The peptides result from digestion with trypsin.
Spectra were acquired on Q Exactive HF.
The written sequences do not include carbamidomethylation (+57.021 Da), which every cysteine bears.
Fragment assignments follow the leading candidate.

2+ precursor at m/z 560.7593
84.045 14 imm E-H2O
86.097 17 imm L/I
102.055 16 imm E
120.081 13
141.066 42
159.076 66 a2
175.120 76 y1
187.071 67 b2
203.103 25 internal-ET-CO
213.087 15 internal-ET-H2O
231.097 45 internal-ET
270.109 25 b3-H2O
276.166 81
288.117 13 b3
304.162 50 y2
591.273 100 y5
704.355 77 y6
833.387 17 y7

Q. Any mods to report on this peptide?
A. None to report.

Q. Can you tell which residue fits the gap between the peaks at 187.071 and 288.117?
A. The gap amounts to 101.046; the matching residue is threonine (T) at residue mass 101.048.

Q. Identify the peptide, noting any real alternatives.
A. GETELSAEER (prob. 0.99)

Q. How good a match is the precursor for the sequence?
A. Using the theoretical m/z of 560.7595, one obtains an error of -0.3 ppm.

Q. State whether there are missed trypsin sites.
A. The peptide contains none.

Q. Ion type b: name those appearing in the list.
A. b2 and b3.

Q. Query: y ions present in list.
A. y1, y2, y5, y6 and y7.